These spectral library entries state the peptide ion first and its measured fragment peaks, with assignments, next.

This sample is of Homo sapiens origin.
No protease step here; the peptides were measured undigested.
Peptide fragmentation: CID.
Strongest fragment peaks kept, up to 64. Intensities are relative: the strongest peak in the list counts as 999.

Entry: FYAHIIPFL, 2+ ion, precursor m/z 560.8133
745.402:999 (b6)
376.222:725 (y3)
495.265:185 (b8++)
989.522:141 (b8)
245.128:105 (int. PF)
217.133:52 (int. PF-CO)
481.268:48
394.309:40
632.318:38 (b5)
537.810:34
393.297:28
279.170:28 (y2)
842.456:26 (b7)
151.087:25
438.722:25
489.306:23 (y4)
178.243:21
178.253:18
810.487:17 (y7)
421.731:16 (b7++)
847.447:11
Estimated confidence: 99%

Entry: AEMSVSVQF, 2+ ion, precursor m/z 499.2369
480.244:999 (y4)
518.227:799 (b5)
832.492:371
178.246:196
151.087:182
779.466:137
166.086:121 (y1)
646.392:96
151.099:86
832.390:71 (b8)
369.177:64
294.145:63 (y2)
605.260:61 (b6)
393.212:55 (y3)
704.329:31 (b7)
471.311:28
481.311:26
559.358:26
579.311:26 (y5)
479.467:25
219.113:25
151.110:23
516.415:22
151.075:21
479.666:21
151.063:21
419.159:21 (b4)
480.993:21
191.117:21
550.884:20
450.713:19
732.156:19
385.292:19
612.329:19
151.121:18
224.919:18
439.218:17
159.112:16
238.570:15
151.130:15
235.812:15
155.609:14
262.884:14
224.049:14
151.031:13
151.054:12
Estimated confidence: 99%

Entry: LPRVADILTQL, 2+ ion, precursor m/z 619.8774
878.544:999 (b8)
554.329:786 (b10++)
979.592:560 (b9)
765.460:525 (b7)
545.324:508 (b10-H2O++)
178.249:436
683.324:309
555.255:291
771.420:290
361.207:262 (y3)
589.815:220
786.086:214
474.291:212 (y4)
242.149:211 (y2-H2O)
537.274:202
497.787:186
540.332:177
230.113:174 (int. TQ)
602.357:174
626.936:170
481.294:168 (b9-H2O++)
759.066:151
652.378:139 (b6)
536.778:139
655.817:135
586.358:129
490.300:125 (b9++)
720.565:124
260.160:122 (y2)
243.133:121 (y2-NH3)
654.298:114
537.351:111 (b5)
586.997:87
753.064:61
564.061:59
792.090:58
439.776:54 (b8++)
665.419:51
799.771:51
779.416:50
686.956:50
601.869:50
944.509:50
601.570:49
587.373:49 (y5)
595.516:48
343.196:47 (y3-H2O)
489.280:47
488.782:46
497.372:46
590.067:44
533.122:43
626.059:43
469.739:42
821.946:42
753.396:41
597.556:40
816.782:40
1073.552:40
582.815:38
631.569:38
597.872:38
489.806:37
962.584:37
Estimated confidence: 99%

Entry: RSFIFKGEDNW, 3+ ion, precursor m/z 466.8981
597.797:999 (b10++)
455.218:684
603.203:343 (y5-NH3)
449.214:268
589.285:263 (b10-NH3++)
651.360:255 (b5)
504.291:249 (b4)
454.890:192
205.097:164 (y1)
188.070:160
391.208:121 (b3)
446.221:108
445.886:99
635.310:96
483.262:94 (b8++)
634.810:79
540.776:71 (b9++)
439.686:67 (y7-NH3++)
178.247:66
451.560:56
585.191:53
159.091:52 (W immonium)
588.791:49 (b10-H2O++)
146.060:46
390.231:44 (b6++)
366.152:42 (y6-NH3++)
669.295:41
623.364:39 (a5)
626.801:37
617.798:35
151.086:32
357.640:32
476.296:31 (a4)
860.352:30
430.680:26
151.093:26
417.139:25 (y3-NH3)
326.183:24 (b5++)
713.285:23
878.363:23 (y7-NH3)
276.169:23 (int. FK)
450.116:23
399.129:20
606.308:17
449.069:16
446.518:12
597.304:11
580.279:10
731.297:10 (y6-NH3)
Estimated confidence: 99%